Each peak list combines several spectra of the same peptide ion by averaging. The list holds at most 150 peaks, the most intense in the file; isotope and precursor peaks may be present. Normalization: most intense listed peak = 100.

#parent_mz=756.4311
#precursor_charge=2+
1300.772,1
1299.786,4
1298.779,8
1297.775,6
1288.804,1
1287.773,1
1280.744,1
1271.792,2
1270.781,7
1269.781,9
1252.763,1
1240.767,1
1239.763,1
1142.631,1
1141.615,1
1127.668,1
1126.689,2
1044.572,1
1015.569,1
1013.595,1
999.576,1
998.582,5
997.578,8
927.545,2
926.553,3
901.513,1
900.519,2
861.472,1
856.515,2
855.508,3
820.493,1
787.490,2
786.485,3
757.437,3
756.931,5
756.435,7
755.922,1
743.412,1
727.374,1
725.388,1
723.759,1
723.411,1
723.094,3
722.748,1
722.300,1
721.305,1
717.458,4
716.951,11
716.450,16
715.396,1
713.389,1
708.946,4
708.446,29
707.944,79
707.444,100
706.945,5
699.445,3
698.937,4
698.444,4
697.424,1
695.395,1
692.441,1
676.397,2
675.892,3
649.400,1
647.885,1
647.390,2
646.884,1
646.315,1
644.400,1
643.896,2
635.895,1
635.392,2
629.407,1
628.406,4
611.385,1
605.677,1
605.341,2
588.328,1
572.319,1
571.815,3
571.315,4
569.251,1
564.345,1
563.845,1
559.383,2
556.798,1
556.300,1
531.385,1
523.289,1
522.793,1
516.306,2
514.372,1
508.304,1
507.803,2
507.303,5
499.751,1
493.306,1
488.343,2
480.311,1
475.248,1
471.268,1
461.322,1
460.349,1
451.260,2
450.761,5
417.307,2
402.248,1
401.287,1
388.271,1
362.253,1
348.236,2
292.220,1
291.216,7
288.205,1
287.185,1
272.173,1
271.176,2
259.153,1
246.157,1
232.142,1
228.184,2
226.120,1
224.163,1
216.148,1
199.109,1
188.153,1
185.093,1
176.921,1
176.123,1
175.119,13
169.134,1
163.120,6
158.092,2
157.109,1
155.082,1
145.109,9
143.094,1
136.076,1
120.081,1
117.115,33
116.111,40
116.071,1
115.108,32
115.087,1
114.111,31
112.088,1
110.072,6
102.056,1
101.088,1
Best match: (itraq4)-K(itraq4)AAS(ph)SANLLLR - 80% / (itraq4)-K(itraq4)AASS(ph)ANLLLR - 20%
Protein's organism: Mus musculus
Peak identities for the first candidate:
| m/z | ion |
|---|---|
| 112.088 | R-NH3 immonium |
| 114.111 | tag reporter |
| 115.108 | tag reporter |
| 116.111 | tag reporter |
| 117.115 | tag reporter |
| 145.109 | whole tag |
| 157.109 | y1-H2O |
| 158.092 | y1-NH3 |
| 175.119 | y1 |
| 176.123 | y1 iso1 |
| 271.176 | y2-NH3 |
| 288.205 | y2 |
| 401.287 | y3 |
| 417.307 | b1 |
| 450.761 | b7-H3PO4++ |
| 451.260 | b7-H3PO4++ iso1 |
| 460.349 | a2 |
| 488.343 | b2 |
| 499.751 | b7++ |
| 507.303 | b8-H3PO4++ |
| 507.803 | b8-H3PO4++ iso1 |
| 508.304 | b8-H3PO4++ iso2 |
| 514.372 | y4 |
| 531.385 | a3 |
| 559.383 | b3 |
| 563.845 | b9-H3PO4++ |
| 564.345 | b9-H3PO4++ iso1 |
| 611.385 | y5-NH3 |
| 707.444 | precursor-H3PO4++ |
| 707.944 | precursor-H3PO4++ iso1 |
| 708.446 | precursor-H3PO4++ iso2 |
| 708.946 | precursor-H3PO4++ iso3 |
| 756.435 | precursor++ |
| 756.931 | precursor++ iso1 |
| 757.437 | precursor++ iso2 |
| 786.485 | y7 |
| 787.490 | y7 iso1 |
| 855.508 | y8-H3PO4 |
| 856.515 | y8-H3PO4 iso1 |
| 900.519 | b7-H3PO4 |
| 901.513 | b7-H3PO4 iso1 |
| 926.553 | y9-H3PO4 |
| 927.545 | y9-H3PO4 iso1 |
| 997.578 | y10-H3PO4 |
| 998.582 | y10-H3PO4 iso1 |
| 999.576 | y10-H3PO4 iso2 |
| 1013.595 | b8-H3PO4 |
| 1126.689 | b9-H3PO4 |
| 1239.763 | b10-H3PO4 |
| 1240.767 | b10-H3PO4 iso1 |

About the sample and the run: Sample source (organism): Mus musculus. Fragmentation: HCD.